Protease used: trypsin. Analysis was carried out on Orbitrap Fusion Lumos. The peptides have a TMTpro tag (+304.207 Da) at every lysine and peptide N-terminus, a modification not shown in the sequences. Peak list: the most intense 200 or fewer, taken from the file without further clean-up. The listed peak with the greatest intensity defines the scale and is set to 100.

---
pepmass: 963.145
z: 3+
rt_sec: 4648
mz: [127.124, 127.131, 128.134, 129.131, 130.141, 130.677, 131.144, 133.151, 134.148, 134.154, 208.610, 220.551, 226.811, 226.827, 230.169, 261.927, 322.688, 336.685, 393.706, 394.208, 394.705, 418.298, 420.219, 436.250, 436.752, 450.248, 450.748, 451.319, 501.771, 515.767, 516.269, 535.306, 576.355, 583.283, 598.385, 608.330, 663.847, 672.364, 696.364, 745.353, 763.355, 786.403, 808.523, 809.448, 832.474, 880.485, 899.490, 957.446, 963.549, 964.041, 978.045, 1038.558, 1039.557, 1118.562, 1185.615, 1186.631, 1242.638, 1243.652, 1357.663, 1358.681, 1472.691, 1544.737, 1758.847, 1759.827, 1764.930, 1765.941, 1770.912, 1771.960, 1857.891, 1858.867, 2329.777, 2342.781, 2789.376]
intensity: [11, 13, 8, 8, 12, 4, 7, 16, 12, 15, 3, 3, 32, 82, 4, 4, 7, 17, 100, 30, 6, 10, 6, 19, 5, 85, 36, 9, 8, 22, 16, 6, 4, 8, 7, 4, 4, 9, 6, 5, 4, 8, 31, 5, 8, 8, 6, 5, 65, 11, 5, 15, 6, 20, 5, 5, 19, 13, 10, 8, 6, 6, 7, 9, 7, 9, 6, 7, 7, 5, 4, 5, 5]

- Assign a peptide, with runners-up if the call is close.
  ETHNLMVGGTADN(+0.98)GFGTALLYSGTR (0.99)

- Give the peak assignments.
  reporter ion (127.12), reporter ion (127.13), reporter ion (128.13), reporter ion (129.13), reporter ion (130.14), reporter ion (131.14), reporter ion (133.15), reporter ion (134.15), reporter ion (134.15), b(3)^2+ (336.69), b(4)^2+ (393.71), b(4)^2+ M+1 (394.21), y(4) (420.22), b(5)^2+ (450.25), b(5)^2+ M+1 (450.75), b(6)^2+ (515.77), b(6)^2+ M+1 (516.27), b(2) (535.31), y(5) (583.28), b(10)-18^2+ (663.85), b(3) (672.36), y(6) (696.36), y(15)-18^2+ (763.36), b(4) (786.40), y(7) (809.45), y(8) (880.49), b(5) (899.49), y(10) (1038.56), y(10) M+1 (1039.56), y(11) (1185.62), b(8) (1186.63), y(12) (1242.64), y(12) M+1 (1243.65), y(13) (1357.66), y(14) (1472.69), y(18) (1758.85), y(19) (1857.89)

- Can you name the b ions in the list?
  b2, b3, b4, b5, b6 and b8.

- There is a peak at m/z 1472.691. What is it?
  You are looking at y(14) at m/z 1472.691, which corresponds to the last 14 residues (DNGFGTALLYSGTR), charge 1+.

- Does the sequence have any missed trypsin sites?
  There are none.

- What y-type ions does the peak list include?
  y4, y5, y6, y7, y8, y10, y11, y12, y13, y14, y18 and y19.